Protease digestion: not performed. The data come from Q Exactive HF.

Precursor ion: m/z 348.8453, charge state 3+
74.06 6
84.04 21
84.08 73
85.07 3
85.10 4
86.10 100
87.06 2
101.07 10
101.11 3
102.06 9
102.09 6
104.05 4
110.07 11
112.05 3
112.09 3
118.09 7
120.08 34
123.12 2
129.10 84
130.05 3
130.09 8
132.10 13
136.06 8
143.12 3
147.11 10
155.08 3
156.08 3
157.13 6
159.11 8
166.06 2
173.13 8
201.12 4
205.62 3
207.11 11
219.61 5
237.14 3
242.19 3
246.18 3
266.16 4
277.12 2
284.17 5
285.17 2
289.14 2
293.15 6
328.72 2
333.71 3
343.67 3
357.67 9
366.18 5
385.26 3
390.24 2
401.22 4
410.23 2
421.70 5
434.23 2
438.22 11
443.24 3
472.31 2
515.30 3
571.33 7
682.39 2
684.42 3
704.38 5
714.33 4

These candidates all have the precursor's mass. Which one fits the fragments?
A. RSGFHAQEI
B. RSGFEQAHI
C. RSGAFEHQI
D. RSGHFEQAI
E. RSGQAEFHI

RSGHFEQAI, labeled D. Matched b and y ions: 2 for A, 2 for B, 1 for C, 7 for D and 1 for E.

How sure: probable, 95%
Ion assignments: 84.04 = imm E-H2O, 86.10 = imm L/I, 101.07 = imm Q, 102.06 = imm E, 110.07 = imm H, 112.09 = imm R-NH3, 120.08 = imm F, 132.10 = y1, 219.61 = b4^2, 293.15 = b5^2, 357.67 = b6^2, 421.70 = b7^2, 438.22 = b4, 714.33 = b6